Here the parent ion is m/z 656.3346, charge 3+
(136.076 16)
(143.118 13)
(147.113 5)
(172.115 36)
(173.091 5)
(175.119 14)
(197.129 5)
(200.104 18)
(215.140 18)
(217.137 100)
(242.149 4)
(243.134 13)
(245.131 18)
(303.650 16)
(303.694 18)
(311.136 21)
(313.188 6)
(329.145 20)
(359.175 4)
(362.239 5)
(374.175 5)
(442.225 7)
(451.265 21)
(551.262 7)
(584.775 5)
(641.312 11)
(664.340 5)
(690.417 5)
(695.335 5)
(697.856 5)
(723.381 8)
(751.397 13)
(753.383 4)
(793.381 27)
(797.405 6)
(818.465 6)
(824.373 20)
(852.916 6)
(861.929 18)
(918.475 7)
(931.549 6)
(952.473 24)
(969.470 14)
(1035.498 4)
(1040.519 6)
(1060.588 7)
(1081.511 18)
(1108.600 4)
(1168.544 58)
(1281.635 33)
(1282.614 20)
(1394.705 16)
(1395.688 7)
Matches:
1. MLEAQLLSEKEEDIYR (highly likely, 90%)
Formula: C85H139N21O30S; Precursor mass error: +5.2 ppm; Protein's organism: Streptococcus mutans; Residues the ladder does not order: A4-Q5, E12-D13, I14-Y15
Assigned peaks: y1 175.119, y3 451.265, y5 695.335, y6 824.373, y7 952.473, y8 1081.511, y9 1168.544, y9²⁺ 584.775, y10 1281.635, y10²⁺ 641.312, y11 1394.705, y11²⁺ 697.856, y13²⁺ 797.405, y14²⁺ 861.929, y15²⁺ 918.475, b2 245.131, b3 374.175, y12-NH3²⁺ 753.383, y14-H2O²⁺ 852.916, a2 217.137, internal AQ 200.104, internal LE-CO 215.140, internal QL 242.149, internal LE 243.134, internal EAQ-H2O 311.136, internal AQL 313.188, internal EAQ 329.145, internal LEAQ 442.225, Imm-Y 136.076

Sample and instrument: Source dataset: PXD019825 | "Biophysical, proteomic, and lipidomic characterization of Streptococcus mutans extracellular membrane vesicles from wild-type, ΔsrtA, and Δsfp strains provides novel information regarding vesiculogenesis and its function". Taxonomy: Streptococcus mutans serotype C. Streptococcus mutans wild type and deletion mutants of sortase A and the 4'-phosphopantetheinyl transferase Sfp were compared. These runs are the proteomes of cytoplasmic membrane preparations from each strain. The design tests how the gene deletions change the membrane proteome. Sample conditions: material: cytoplasmic membrane; medium: Terleckyj defined medium; genotype: wild type. Protein cleavage by trypsin. Instrument used: Q Exactive HF.